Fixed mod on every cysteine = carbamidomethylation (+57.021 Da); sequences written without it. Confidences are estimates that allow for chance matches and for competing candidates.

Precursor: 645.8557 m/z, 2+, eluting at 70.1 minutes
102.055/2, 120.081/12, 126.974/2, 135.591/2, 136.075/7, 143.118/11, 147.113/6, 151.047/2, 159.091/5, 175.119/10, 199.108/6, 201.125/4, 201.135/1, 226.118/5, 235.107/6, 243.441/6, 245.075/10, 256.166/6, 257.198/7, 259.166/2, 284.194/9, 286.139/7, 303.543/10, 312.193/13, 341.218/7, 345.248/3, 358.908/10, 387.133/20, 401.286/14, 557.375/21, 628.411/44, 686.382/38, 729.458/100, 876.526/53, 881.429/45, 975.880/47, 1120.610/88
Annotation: 175.119 = y1, 401.286 = y3, 557.375 = y5, 628.411 = y6, 729.458 = y7, 876.526 = y8, 286.139 = b3, 143.118 = a2, 245.075 = int(DE), 341.218 = int(AGVL), 102.055 = E immonium, 120.081 = F immonium
First choice: GLDEFTAGVLLR, 99%
Formula: C58H95N15O18
Error: -0.9 ppm
Share of listed intensity explained: 45%
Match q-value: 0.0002
Species: Chlamydomonas reinhardtii
Neutral mass: 1289.697 Da
Order taken from the database: G1-D3, G8-V9

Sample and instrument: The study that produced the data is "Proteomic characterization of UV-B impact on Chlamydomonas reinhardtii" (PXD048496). This sample is of Chlamydomonas reinhardtii origin. Sample conditions: material: cells, membrane-enriched pellet; treatment: UV-B; time: 16 h; medium: High Salt Medium. Digestion: trypsin. Instrument for these spectra: Q Exactive HF.